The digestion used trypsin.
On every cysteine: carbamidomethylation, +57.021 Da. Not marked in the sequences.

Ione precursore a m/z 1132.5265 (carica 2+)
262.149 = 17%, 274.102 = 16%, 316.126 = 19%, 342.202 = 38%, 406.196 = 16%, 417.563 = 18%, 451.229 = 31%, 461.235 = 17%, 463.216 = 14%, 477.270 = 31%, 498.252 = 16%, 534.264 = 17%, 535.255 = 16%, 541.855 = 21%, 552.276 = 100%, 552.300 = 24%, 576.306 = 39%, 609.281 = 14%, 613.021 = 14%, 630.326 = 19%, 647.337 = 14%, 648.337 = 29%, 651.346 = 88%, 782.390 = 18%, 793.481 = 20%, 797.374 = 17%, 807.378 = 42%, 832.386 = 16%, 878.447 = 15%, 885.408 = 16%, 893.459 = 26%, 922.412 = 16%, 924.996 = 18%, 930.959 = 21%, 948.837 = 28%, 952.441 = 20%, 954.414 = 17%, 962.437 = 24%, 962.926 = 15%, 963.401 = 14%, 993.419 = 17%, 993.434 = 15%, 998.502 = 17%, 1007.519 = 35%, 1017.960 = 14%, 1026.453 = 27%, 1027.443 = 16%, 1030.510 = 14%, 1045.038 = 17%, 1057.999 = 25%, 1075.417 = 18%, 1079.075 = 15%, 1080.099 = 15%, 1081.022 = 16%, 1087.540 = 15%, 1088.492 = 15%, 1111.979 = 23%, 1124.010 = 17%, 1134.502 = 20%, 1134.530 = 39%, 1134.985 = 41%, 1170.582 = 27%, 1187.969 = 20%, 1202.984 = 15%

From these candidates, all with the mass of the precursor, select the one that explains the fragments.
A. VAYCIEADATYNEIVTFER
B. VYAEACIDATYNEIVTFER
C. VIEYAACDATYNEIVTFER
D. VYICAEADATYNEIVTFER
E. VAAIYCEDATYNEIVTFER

(C)

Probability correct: 99%
What each peak is: 552.276 is y4; 651.346 is y5; 807.378 is b7; 576.306 is b5; 342.202 is b3; 1007.519 is y8; 451.229 is y3; 1170.582 is y9; 1026.453 is y17++; 893.459 is y7; 1124.010 is p-NH3++; 534.264 is y4-H2O; 406.196 is internal IEY; 535.255 is y4-NH3; 922.412 is b8; 993.434 is b9; 647.337 is b6; 1017.960 is y17-NH3++